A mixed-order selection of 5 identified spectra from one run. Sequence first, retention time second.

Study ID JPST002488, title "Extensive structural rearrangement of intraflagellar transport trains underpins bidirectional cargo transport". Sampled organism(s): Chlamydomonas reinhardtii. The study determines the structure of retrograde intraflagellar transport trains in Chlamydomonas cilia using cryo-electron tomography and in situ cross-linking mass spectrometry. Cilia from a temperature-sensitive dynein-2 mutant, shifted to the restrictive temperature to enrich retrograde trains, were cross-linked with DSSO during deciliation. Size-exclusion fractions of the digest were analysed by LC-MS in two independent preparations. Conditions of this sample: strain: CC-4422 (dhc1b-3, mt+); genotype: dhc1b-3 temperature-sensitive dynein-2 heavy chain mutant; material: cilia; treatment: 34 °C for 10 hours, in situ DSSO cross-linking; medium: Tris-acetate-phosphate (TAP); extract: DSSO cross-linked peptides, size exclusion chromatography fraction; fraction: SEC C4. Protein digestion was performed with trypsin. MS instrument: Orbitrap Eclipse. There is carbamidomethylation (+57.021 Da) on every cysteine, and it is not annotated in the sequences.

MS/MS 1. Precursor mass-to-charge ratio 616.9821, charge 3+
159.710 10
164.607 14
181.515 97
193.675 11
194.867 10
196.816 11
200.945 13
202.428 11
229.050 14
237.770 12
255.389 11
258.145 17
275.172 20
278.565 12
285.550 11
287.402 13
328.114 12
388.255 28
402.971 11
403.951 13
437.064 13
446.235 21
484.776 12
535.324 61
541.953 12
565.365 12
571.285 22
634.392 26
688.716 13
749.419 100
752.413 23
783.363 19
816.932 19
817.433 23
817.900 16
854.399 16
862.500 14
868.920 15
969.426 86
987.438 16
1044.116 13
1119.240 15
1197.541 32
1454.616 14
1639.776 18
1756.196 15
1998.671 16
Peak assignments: y2-NH3 (258.15), y2 (275.17), b3-H2O (328.11), y3 (388.26), y4 (535.32), y5 (634.39), y6 (749.42), y13++ (752.41), b7-H2O (783.36), y14++ (816.93), y14++ isotope (817.43), b8-H2O (854.40), y7 (862.50), b9-H2O (969.43), b9 (987.44), b11-H2O (1197.54)
Assignment: ESEARIDADLDVFIQK
Probability correct: 99%
Elution time: 55.7 minutes

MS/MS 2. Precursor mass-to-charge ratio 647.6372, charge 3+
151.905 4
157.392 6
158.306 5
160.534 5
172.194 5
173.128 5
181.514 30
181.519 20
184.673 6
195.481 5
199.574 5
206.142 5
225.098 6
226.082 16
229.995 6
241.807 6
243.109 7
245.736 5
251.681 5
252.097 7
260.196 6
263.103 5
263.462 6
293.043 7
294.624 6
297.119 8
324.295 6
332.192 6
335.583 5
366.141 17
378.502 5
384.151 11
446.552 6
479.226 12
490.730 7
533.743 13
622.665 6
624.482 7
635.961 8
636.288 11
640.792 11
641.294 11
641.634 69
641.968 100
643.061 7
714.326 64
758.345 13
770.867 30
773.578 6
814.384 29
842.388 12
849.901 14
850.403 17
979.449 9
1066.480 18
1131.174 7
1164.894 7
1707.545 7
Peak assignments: b2-H2O (225.10), b2-NH3 (226.08), b2 (243.11), y2 (260.20), internal-FD (263.10), b3-NH3 (297.12), b4-NH3 (384.15), y9++ (533.74), y11++ (640.79), y11++ isotope (641.29), parent-H2O+++ (641.63), parent-NH3+++ (641.97), y12++ (714.33), b7-H2O (758.35), y13++ (770.87), y14++ (814.38), y7 (842.39), y15++ (849.90), y15++ isotope (850.40), y8 (979.45), y9 (1066.48)
Assignment: QNASLFDVSHMCGFSLK
Probability correct: 99%
Elution time: 61.4 minutes

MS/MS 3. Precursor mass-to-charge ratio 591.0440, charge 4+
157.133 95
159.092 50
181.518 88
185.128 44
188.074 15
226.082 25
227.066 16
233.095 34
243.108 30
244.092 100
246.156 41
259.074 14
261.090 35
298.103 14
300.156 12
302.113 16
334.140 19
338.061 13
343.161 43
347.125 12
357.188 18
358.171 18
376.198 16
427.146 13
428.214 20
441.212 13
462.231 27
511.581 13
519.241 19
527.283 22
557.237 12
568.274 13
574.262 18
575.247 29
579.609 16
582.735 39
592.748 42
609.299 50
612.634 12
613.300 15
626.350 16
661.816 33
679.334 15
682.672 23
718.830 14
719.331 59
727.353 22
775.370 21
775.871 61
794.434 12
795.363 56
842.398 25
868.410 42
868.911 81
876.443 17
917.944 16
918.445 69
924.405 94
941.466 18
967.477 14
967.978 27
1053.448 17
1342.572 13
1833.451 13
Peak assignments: a2 (157.13), imm(W) (159.09), b2 (185.13), b3 (300.16), internal-DQV (343.16), b4 (428.21), y11+++ (441.21), b5 (527.28), y10++ (568.27), b6 (626.35), y12++ (718.83), y13++ (775.37), y14++ (868.41), b14++ (868.91), y8 (876.44), y15++ (917.94), y16++ (967.48), y16++ isotope (967.98)
Assignment: ALDQVVWIDWVCHNQHAAAK
Probability correct: 99%
Elution time: 56.7 minutes

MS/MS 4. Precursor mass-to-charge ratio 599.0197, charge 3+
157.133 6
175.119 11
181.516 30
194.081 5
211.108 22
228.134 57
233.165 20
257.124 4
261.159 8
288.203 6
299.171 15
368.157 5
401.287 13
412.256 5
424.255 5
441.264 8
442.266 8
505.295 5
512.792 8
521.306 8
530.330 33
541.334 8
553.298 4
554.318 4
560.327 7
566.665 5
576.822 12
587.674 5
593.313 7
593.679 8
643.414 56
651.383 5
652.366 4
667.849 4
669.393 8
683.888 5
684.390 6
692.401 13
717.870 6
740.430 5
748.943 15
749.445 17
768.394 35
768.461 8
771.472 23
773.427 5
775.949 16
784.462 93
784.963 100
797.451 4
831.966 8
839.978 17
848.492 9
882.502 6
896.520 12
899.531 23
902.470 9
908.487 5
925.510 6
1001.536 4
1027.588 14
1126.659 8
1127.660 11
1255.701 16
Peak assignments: y1 (175.12), b2-NH3 (211.11), b2 (228.13), internal-QQ (257.12), y2 (288.20), b3 (299.17), y3 (401.29), b4 (412.26), y7-H2O++ (441.26), internal-ALKE (442.27), y8-H2O++ (505.30), b9++ (512.79), y4 (530.33), b10++ (576.82), y5 (643.41), b6-H2O (651.38), b6-NH3 (652.37), b6 (669.39), y11-NH3++ (683.89), y11-NH3++ isotope (684.39), y11++ (692.40), y12-NH3++ (740.43), y12++ (748.94), y12++ isotope (749.45), b7 (768.46), y6 (771.47), y13-NH3++ (775.95), y13++ (784.46), y13++ isotope (784.96), y14-NH3++ (839.98), y14++ (848.49), y7-NH3 (882.50), b8 (896.52), y7 (899.53), y8 (1027.59), y9 (1126.66), y10 (1255.70)
Assignment: VQALKEVQQQIELLR
Probability correct: 99%
Elution time: 52.9 minutes

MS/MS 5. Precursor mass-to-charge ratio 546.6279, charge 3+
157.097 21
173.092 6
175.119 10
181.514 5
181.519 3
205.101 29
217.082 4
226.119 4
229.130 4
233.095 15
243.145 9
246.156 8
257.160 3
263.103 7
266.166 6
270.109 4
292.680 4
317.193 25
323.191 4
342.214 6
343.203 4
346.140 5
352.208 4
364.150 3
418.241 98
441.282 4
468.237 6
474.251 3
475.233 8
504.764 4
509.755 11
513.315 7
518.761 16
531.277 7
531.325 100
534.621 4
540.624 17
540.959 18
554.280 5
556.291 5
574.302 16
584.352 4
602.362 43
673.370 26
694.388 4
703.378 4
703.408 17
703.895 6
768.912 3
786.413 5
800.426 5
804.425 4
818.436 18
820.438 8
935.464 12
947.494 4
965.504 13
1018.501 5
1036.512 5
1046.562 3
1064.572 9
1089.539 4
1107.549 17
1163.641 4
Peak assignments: internal-TA (173.09), y1 (175.12), a2 (205.10), internal-DT (217.08), y2-NH3 (229.13), b2 (233.10), internal-NK (243.15), y2 (246.16), y5-H2O++ (257.16), internal-FD (263.10), y5++ (266.17), y6-H2O++ (292.68), y3 (317.19), internal-NKV (342.21), y7-H2O++ (343.20), internal-FDT-H2O (346.14), y7++ (352.21), internal-FDT (364.15), y4 (418.24), internal-NKVV (441.28), b8++ (468.24), y9-H2O++ (474.25), b4 (475.23), b9-H2O++ (509.76), y5-H2O (513.32), b9++ (518.76), y5 (531.33), parent-H2O+++ (540.62), parent-H2O+++ isotope (540.96), b10++ (554.28), b5-H2O (556.29), b5 (574.30), y6-H2O (584.35), y6 (602.36), b6 (673.37), y13-H2O++ (694.39), y7 (703.41), y14++ (768.91), y8-H2O (800.43), y8 (818.44), b7 (820.44), b8 (935.46), y9-H2O (947.49), y9 (965.50), b9-H2O (1018.50), b9 (1036.51), y10-H2O (1046.56), y10 (1064.57), b10-H2O (1089.54), b10 (1107.55), y11 (1163.64)
Assignment: TMNKVVFDTALTAAR
Probability correct: 99%
Elution time: 40.6 minutes